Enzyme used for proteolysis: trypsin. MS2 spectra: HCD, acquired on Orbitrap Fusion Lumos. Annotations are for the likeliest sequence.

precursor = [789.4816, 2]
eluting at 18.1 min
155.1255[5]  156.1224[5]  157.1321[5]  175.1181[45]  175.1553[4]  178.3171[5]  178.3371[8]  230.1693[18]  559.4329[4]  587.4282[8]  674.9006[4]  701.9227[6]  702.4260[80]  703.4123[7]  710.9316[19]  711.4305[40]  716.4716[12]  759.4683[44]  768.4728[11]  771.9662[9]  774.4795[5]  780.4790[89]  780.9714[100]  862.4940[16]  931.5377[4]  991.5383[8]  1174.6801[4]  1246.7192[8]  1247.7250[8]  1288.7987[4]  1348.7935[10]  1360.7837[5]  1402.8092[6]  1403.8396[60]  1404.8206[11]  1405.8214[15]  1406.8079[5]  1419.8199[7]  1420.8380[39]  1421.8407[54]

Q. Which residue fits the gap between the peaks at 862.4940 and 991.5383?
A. The distance between the peaks is 129.0443, which fits the residue mass of glutamate (E), 129.0426.

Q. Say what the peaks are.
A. prec-NH3++ (780.9714); prec-H2O++ (780.4790); b(6)++ (702.4260); b(6)+ (1403.8396); y(1)+ (175.1181); tag ion (230.1693); y(5)+ (862.4940); b(2)+ (716.4716); y(6)+ (991.5383); b(1)+ (587.4282); a(1)+ (559.4329)

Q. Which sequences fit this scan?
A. [+229.1629]-K[+229.1629]ESQK[+229.1629]DR, 0.90

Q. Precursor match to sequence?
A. The m/z should be 789.4825 in theory, so the error is -1.2 ppm.